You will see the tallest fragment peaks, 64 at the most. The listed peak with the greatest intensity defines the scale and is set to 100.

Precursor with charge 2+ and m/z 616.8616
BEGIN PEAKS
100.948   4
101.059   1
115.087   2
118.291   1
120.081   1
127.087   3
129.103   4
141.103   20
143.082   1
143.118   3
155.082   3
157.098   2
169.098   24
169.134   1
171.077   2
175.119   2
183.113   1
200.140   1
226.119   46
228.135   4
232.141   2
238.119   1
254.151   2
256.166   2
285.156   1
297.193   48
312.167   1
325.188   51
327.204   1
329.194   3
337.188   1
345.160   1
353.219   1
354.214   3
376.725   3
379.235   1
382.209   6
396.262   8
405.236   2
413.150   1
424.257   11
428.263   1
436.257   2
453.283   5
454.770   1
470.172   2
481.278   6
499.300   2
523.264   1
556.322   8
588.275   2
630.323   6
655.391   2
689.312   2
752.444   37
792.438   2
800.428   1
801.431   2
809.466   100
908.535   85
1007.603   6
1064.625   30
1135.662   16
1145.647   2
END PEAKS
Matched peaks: y_1 +R 175.119; y_3 +GP 329.194; y_4 +V 428.263; y_5 +A 499.300; y_6 +G 556.322; y_7 +V 655.391; y_8 +P 752.444; y_8²⁺ 376.725; y_9 +G 809.466; y_9²⁺ 405.236; y_10 +V 908.535; y_10²⁺ 454.770; y_11 +V 1007.603; y_12 +G 1064.625; y_13 +A 1135.662; b_2 +PA 169.098; b_3 +G 226.119; b_4 +V 325.188; b_5 +V 424.257; b_6 +G 481.278; y_3-NH3 312.167; y_9-NH3 792.438; a_2 141.103; a_4 297.193; a_5 396.262; a_6 453.283; internal-GP-CO 127.087; internal-GV-CO 129.103; internal-GP 155.082; internal-GV 157.098; internal-AGV 228.135; internal-VGP 254.151; internal-GVV 256.166; internal-GAVG 285.156; internal-AGVV 327.204; internal-VVGP 353.219
Possible peptides:
1. PAGVVGPVGAVGPR 99%
Mods: none
Elemental formula: C55H93N17O15
Intensity explained: 91%
Bond coverage: 12 of 13
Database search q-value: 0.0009
Residues the ladder does not order: G12-P13

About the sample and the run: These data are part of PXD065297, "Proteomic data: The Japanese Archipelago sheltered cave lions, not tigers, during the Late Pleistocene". Modern bone powder (20 mg) incubated in 50 mM ammonium bicarbonate at 65 °C, BCA-quantified, 20 µg digested overnight with trypsin, C18 StageTip cleanup; nanoLC C18 15 cm column, 77-min gradient, Orbitrap DDA. Conditions of this sample: organism: Panthera leo; material: bone; setting: modern museum specimen; extract: ammonium bicarbonate extraction, trypsin digestion. Protease: trypsin. The mass spectrometer used was Orbitrap Exploris 480, with HCD as the fragmentation method.